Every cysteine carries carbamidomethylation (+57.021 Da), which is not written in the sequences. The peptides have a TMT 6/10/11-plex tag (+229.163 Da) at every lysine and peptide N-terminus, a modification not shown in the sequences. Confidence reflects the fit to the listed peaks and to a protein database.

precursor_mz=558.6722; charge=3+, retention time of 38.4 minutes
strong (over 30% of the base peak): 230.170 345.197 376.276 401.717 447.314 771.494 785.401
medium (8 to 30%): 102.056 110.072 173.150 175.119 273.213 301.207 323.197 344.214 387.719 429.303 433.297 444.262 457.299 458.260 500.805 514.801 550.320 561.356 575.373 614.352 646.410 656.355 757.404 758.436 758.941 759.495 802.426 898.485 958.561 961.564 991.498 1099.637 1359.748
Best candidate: ASREEILAQAK
Estimated confidence: firm, 99%
Next best: none close
PTMs: only the fixed ones
Error: +4.2 ppm
Matched intensity: 57%
Bond coverage: 7 of 10
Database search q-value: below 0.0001
Residues the ladder does not order: S2-E5
Fragment matches:
- y1, 376.276
- y2, 447.314
- y3, 575.373
- y4, 646.410
- y5, 759.495
- b1, 301.207
- b5, 802.426
- b5^2+, 401.717
- b6^2+, 458.260
- b7^2+, 514.801
- b8, 1099.637
- b8^2+, 550.320
- b9^2+, 614.352
- y2-18, 429.303
- b4-17, 656.355
- b5-17, 785.401
- b6-17, 898.485
- a1, 273.213
- imm E, 102.056
- tag ion, 230.170

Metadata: The origin of the sample is Mus musculus. Sample details: material: skeletal muscle. The protease used was trypsin. Data were collected on Q Exactive HF.